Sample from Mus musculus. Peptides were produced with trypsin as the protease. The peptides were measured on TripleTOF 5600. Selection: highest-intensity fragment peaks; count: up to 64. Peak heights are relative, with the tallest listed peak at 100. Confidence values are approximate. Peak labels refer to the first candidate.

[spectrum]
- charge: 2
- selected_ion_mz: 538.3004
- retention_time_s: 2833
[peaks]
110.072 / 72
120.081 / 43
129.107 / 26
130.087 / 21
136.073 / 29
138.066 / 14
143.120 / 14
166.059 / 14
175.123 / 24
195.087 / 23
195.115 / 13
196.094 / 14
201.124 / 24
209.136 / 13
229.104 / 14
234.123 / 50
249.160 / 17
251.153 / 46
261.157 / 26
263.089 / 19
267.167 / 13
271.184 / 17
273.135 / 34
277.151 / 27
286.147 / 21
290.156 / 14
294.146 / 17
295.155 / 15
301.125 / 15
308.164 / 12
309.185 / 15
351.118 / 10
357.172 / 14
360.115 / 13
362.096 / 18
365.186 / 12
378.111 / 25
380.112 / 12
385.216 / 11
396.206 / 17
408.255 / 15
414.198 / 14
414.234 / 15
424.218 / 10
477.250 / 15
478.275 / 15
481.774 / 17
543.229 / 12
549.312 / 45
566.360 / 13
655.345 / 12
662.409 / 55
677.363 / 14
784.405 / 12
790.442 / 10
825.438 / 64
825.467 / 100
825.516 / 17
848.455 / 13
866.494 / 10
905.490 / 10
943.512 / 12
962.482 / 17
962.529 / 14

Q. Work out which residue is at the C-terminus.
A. R, that is, arginine.

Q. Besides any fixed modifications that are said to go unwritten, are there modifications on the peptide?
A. No, nothing to report.

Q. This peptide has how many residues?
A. Residue count: 8.

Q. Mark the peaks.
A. 110.07 = H immonium, 120.08 = F immonium, 175.12 = y1, 251.15 = b2, 396.21 = b3-18, 481.77 = y7(2+), 549.31 = y4, 662.41 = y5, 825.47 = y6, 962.53 = y7

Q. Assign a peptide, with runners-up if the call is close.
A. IHYLFNLR
Estimated probability: 90%
Could also be: none

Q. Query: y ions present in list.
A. y1, y4, y5, y6 and y7.